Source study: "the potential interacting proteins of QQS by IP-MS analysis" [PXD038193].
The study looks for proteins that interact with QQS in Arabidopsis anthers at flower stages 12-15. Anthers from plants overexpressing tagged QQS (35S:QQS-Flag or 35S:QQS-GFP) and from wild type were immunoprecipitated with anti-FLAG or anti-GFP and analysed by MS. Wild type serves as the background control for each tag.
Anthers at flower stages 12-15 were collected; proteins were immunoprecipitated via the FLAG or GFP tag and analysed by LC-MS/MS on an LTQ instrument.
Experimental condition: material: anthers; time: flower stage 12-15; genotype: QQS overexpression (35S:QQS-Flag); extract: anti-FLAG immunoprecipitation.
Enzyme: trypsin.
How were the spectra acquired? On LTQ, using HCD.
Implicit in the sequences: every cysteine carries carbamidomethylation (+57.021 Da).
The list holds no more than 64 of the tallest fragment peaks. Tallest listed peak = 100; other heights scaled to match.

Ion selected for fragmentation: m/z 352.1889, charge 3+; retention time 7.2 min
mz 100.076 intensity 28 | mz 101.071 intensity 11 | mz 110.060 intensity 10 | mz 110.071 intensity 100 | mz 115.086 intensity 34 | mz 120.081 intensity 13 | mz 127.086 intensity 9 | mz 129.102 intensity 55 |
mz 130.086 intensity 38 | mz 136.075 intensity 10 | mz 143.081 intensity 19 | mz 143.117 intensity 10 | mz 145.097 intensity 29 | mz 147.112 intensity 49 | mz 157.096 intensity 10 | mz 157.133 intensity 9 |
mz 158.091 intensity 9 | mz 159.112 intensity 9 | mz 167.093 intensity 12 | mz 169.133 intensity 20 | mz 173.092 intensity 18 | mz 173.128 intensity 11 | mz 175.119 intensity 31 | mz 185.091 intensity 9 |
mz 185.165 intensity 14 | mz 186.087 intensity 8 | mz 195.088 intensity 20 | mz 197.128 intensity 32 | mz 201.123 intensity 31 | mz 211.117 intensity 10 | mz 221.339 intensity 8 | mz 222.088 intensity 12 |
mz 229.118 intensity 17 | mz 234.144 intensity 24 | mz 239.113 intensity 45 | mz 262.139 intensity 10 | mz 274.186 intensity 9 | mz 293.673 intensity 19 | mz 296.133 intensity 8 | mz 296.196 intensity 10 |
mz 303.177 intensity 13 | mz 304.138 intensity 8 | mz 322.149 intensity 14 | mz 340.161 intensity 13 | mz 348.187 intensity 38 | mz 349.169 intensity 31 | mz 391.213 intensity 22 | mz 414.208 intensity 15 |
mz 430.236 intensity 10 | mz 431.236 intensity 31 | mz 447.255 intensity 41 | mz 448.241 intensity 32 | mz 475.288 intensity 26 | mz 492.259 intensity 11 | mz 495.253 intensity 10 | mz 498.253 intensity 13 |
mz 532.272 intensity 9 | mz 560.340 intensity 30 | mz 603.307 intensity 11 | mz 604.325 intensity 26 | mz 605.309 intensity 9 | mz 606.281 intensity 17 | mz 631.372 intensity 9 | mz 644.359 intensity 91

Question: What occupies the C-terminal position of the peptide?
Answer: Lysine (K).

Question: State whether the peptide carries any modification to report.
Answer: Nope.

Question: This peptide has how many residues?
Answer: Peptide length = 10 residues.

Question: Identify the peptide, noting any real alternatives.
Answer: ATTHPVVSDK - very strong, 99%

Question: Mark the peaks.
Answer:
m/z 110.071: imm H
m/z 129.102: y1-H2O
m/z 130.086: y1-NH3
m/z 145.097: a2
m/z 147.112: y1
m/z 173.092: b2
m/z 262.139: y2
m/z 296.196: PVV internal
m/z 322.149: TTH-H2O internal
m/z 340.161: TTH internal
m/z 349.169: y3
m/z 391.213: y7^2
m/z 448.241: y4
m/z 492.259: y9^2
m/z 498.253: PVVSD internal
m/z 644.359: y6

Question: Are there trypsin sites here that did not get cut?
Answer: Missed cleavages: none.